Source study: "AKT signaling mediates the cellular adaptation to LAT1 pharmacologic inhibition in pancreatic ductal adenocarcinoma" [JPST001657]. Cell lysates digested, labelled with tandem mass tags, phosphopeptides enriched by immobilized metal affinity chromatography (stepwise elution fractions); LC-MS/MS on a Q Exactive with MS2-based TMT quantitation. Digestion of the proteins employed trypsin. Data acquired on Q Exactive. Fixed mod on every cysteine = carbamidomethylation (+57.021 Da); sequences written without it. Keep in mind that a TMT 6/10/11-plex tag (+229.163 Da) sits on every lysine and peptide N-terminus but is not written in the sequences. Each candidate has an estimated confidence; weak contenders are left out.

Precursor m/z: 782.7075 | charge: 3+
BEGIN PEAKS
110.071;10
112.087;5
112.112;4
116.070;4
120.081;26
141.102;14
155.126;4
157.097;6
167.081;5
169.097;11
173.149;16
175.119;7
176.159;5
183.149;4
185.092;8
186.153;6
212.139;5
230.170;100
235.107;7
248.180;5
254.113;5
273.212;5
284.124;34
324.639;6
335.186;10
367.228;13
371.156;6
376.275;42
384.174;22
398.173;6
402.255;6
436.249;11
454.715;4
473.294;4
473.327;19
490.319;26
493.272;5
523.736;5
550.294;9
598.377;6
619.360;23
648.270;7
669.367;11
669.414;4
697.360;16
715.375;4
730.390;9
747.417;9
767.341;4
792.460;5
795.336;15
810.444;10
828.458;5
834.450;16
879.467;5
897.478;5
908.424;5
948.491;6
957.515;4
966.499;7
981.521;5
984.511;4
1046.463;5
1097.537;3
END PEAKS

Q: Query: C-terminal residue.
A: Lysine [K].

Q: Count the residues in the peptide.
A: 17 residues long.

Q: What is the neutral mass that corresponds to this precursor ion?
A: The neutral mass is 2345.101 Da, from (m/z − 1.00728) × 3.

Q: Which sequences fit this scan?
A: HS[+79.9663]GGFLSSPADFSQENK, probability 0.99

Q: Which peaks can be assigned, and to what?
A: y1+ +K at 376.28; y2+ +N at 490.32; y3+ +E at 619.36; y4+ +Q at 747.42; y5+ +S at 834.45; y6+ +F at 981.52; b1+ +H at 367.23; b4+ +S[+79.9663]GG at 648.27; b4++ at 324.64; b5+ +F at 795.34; b5++ at 398.17; b6+ +L at 908.42; b6++ at 454.72; y2-NH3+ at 473.29; y4-NH3+ at 730.39; b2-H3PO4+ at 436.25; b3-H3PO4+ at 493.27; b4-H3PO4+ at 550.29; b5-H3PO4+ at 697.36; b6-H3PO4+ at 810.44; b7-H3PO4+ at 897.48; b8-H3PO4+ at 984.51; a5+ at 767.34; PA-CO internal at 141.10; SP-CO internal at 157.10; SP-H2O internal at 167.08; PA internal at 169.10; SP internal at 185.09; FS internal at 235.11; PAD internal at 284.12; SPAD internal at 371.16; imm(H) at 110.07; imm(F) at 120.08; intact tag at 230.17